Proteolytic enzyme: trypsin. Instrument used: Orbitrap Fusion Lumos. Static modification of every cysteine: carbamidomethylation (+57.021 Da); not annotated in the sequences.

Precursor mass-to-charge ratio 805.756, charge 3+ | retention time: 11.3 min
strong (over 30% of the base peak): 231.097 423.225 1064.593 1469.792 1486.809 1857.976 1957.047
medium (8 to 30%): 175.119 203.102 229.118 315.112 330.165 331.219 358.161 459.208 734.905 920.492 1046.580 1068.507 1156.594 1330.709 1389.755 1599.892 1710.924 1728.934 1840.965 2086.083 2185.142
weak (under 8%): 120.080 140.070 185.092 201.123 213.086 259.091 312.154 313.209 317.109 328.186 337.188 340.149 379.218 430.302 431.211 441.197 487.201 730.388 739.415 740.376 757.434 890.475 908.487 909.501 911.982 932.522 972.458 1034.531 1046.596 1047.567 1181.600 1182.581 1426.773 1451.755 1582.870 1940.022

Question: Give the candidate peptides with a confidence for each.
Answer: TEVEVEELPPIDHGIPITDRR
Chance of being right: 99%
Lower-ranked matches: nothing close

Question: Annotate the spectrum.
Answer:
* 175.12 = y(1)
* 201.12 = int EV-28
* 203.10 = a(2)
* 213.09 = b(2)-18
* 229.12 = int EV
* 231.10 = b(2)
* 259.09 = int EE
* 312.15 = b(3)-18
* 313.21 = y(2)-18
* 328.19 = int VEV
* 330.17 = b(3)
* 331.22 = y(2)
* 340.15 = int EVE-18
* 358.16 = int EVE
* 379.22 = y(6)^2
* 423.23 = int PPID
* 431.21 = a(4)
* 441.20 = b(4)-18
* 459.21 = b(4)
* 487.20 = int EVEE
* 734.91 = y(13)-18^2
* 739.42 = y(6)-18
* 757.43 = y(6)
* 920.49 = y(16)-18^2
* 1046.58 = y(9)-18
* 1047.57 = y(9)-17
* 1064.59 = y(9)
* 1389.76 = y(12)
* 1469.79 = y(13)-17
* 1486.81 = y(13)
* 1582.87 = y(14)-17
* 1599.89 = y(14)
* 1710.92 = y(15)-18
* 1728.93 = y(15)
* 1840.97 = y(16)-17
* 1857.98 = y(16)
* 1940.02 = y(17)-17
* 1957.05 = y(17)
* 2086.08 = y(18)
* 2185.14 = y(19)

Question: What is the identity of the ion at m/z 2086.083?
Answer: m/z 2086.083, ion y(18), the last 18 residues (EVEELPPIDHGIPITDRR), charge 1+.

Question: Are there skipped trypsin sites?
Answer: Missed cleavages: 1; C-terminal to R20.

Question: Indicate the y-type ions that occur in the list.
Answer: y1, y2, y6, y9, y12, y13, y14, y15, y16, y17, y18 and y19.

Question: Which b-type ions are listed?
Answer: b2, b3 and b4.